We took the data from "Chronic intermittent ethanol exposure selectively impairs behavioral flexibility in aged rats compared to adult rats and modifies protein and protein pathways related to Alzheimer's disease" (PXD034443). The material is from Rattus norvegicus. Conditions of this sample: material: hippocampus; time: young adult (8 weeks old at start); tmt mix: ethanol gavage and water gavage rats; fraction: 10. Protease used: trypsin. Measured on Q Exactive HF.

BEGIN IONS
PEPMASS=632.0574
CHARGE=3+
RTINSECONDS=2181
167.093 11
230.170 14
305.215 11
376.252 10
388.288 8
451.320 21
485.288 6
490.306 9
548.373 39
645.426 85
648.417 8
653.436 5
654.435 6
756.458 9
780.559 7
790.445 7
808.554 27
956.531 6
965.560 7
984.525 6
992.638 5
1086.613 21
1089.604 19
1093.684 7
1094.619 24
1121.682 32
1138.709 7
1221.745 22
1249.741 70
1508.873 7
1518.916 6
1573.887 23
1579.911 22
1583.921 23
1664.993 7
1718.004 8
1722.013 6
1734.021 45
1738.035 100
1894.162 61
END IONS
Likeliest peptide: (tmtpro)-AK(tmtpro)PSEQPPK(tmtpro)
Chance of being right: 99%
Lower-ranked matches: none
Elemental formula: C67[13C]21H147N15[15N]6O23 | Calculated monoisotopic mass: 1893.1505 Da | Precursor mass error: -0.1 ppm | Explained intensity: 53% | Bonds covered: 7 of 8 | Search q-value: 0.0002 | Precursor neutral mass: 1893.150 Da
Fragment matches:
451.320  y1
548.373  y2
645.426  y3
1086.613  y7
1518.916  y8
376.252  b1
808.554  b2
992.638  b4
1121.682  b5
1249.741  b6
756.458  y4-NH3
780.559  a2
1093.684  a5
1221.745  a6
1894.162  prec
305.215  intact tag